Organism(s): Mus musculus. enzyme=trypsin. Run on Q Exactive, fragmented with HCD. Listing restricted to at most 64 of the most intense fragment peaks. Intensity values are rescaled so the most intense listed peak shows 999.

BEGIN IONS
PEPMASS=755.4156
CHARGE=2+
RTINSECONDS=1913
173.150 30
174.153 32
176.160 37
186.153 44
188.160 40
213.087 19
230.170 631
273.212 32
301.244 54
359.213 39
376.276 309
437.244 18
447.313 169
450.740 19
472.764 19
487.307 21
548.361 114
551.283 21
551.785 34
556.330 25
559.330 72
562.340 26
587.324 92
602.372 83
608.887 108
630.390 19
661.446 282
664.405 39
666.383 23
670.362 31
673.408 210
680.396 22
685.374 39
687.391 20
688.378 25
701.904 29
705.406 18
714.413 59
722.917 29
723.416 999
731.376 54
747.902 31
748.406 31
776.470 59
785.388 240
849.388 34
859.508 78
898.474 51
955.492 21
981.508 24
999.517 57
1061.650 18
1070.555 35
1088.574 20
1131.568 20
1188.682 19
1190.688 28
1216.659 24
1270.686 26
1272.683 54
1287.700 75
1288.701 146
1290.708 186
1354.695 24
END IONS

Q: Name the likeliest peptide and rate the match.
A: [+229.1629]-EK[+100.0160]M[+15.9949]DLTAK[+229.1629]
P(correct): 0.90

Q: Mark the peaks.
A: 230.170 whole tag; 359.213 b1; 376.276 y1; 447.313 y2; 548.361 y3; 559.330 a2; 587.324 b2; 661.446 y4; 670.362 b3-64; 723.416 precursor-64^2; 776.470 y5; 785.388 b4-64; 849.388 b4; 859.508 y6-64; 898.474 b5-64; 999.517 b6-64; 1070.555 b7-64

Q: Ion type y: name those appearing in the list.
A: y1, y2, y3, y4 and y5.

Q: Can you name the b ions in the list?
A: b1, b2 and b4.